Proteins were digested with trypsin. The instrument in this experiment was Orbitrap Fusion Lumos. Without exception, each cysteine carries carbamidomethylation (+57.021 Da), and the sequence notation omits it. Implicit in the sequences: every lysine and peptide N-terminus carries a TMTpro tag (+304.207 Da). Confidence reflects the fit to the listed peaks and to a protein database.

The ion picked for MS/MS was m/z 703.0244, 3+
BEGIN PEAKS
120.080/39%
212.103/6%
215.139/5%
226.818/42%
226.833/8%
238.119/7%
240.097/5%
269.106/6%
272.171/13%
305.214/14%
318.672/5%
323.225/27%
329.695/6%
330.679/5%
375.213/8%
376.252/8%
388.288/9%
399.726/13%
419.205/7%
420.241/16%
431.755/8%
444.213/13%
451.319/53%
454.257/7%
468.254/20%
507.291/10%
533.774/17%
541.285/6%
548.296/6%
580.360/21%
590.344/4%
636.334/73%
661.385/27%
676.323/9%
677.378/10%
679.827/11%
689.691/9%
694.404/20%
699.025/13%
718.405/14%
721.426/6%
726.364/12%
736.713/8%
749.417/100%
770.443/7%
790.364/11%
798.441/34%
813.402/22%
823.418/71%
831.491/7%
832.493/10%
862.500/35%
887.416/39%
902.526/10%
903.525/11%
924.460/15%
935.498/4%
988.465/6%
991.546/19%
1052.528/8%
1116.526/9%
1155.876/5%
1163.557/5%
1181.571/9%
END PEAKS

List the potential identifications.
AMELLEQTPNAWM[Oxidation]PR
Probability: 99%
Also possible: nothing close

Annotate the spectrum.
b4 749.417; b3 636.334; y7-CH4SO 823.418; y7 887.416; b5 862.500; b6 991.546; whole tag 305.214; y7^2+ 444.213; y2 272.171; y6-CH4SO 726.364; y11^2+ 679.827; y6 790.364; b2 507.291; y9 1116.526; y10-CH4SO 1181.571; y5 676.323; y9-CH4SO 1052.528; b1 376.252; y3 419.205; a4 721.426; y4-CH4SO 541.285; y8 988.465

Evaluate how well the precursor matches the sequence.
Calculated m/z: 703.0260; error: -2.3 ppm.

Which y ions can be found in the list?
y2, y3, y5, y6, y7, y8, y9 and y11.